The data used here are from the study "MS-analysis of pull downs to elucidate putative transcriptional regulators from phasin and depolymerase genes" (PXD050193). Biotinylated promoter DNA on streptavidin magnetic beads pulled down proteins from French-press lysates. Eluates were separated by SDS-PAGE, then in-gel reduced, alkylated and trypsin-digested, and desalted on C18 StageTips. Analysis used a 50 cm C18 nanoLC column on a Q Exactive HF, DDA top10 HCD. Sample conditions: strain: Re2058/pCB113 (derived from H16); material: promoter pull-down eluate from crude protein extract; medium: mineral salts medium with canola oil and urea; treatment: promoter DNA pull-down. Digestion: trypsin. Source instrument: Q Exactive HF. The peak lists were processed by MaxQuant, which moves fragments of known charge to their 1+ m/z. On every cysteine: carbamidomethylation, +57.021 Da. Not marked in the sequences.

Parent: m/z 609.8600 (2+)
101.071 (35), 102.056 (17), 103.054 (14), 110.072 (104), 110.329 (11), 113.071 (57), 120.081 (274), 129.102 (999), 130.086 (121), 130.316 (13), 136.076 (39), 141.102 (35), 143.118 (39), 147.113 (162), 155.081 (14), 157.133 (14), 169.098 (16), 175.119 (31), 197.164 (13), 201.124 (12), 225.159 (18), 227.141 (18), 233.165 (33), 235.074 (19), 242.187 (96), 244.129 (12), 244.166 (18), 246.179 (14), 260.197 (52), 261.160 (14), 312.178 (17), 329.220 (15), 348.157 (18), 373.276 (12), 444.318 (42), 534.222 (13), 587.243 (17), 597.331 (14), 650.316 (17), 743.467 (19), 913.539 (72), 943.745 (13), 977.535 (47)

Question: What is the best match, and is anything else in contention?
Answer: LKSM[Oxidation]LADALLK
Chance of being right: 99%
Not ruled out: -

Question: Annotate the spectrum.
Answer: 147.113: y1, 260.197: y2, 444.318: y4, 743.467: y7, 977.535: y9, 242.187: b2, 329.220: b3, 129.102: y1-H2O, 130.086: y1-NH3, 913.539: y9-CH4SO, 225.159: b2-NH3, 348.157: int. SM[Oxidation]L